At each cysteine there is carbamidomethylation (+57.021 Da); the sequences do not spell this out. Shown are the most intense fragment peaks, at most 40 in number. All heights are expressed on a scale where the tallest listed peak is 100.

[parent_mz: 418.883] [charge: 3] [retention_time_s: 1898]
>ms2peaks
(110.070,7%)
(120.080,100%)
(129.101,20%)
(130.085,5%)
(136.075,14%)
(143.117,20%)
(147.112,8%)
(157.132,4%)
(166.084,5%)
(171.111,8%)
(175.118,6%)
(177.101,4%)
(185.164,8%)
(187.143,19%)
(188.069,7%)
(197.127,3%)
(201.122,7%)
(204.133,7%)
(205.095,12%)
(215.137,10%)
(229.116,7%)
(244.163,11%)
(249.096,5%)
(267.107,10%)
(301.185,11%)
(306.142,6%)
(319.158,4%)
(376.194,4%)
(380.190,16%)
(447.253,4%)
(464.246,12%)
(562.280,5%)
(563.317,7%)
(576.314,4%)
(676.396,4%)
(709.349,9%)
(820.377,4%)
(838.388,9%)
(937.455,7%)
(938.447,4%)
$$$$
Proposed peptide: FGIVEFDKDGK
How sure: 99%
Other candidates: none found
PTMs: none
Formula: C58H87N13O18
Calculated monoisotopic mass: 1253.6292 Da
Fragment matches:
120.080  imm. F
129.101  y1-H2O
130.085  y1-NH3
143.117  GI-CO internal
147.112  y1
171.111  GI internal
177.101  a2
201.122  VE-CO internal
204.133  y2
205.095  b2
229.116  VE internal
319.158  y3
447.253  y4
562.280  y5
709.349  y6
820.377  y7-H2O
838.388  y7
937.455  y8

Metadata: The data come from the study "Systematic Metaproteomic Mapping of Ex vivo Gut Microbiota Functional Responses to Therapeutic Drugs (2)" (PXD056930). Experimental condition: organism: human gut metagenome; material: feces (ex vivo cultured gut microbiota). The peptides result from digestion with trypsin. Spectra were recorded on Orbitrap Exploris 480 using HCD fragmentation.